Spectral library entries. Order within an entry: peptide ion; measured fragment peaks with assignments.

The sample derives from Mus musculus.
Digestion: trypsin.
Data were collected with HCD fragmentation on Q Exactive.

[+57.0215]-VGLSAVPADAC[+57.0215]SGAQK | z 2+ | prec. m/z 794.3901
1004.446; 100 <y10>
214.118; 62 <b2>
129.102; 44 <a1>
467.260; 38 <b5-H2O>
327.202; 33 <b3>
396.223; 28 <b4-H2O>
317.146; 21
1261.568; 10 <y13>
485.272; 10 <b5>
185.091; 10
414.233; 9 <b4>
240.134; 9
1103.512; 9 <y11>
490.262; 9 <y5>
697.784; 9
721.320; 8 <y7>
159.091; 8
776.323; 8
987.417; 7 <y10-NH3>
284.123; 7 <int PAD>
186.123; 7 <a2>
101.071; 7 <immonium Q>
696.918; 5
1174.527; 4
298.139; 4
697.041; 4
1013.435; 4
355.161; 4 <int PADA>
650.282; 4 <y6>
1074.457; 4
1173.498; 4
907.385; 4 <y9>
258.143; 3 <y2-NH3>
836.351; 3 <y8>
858.332; 3
215.103; 3
147.112; 3 <y1>
403.228; 3 <y4>
986.437; 3 <y10-H2O>
136.076; 3
1012.445; 3
351.205; 3
783.372; 3
730.277; 3
220.092; 3
548.266; 3
419.219; 3
299.207; 3 <a3>
272.123; 2
157.097; 2 <b1>
175.118; 2
288.203; 2
133.061; 2
169.098; 2 <int PA>
Assignment confidence: 0.90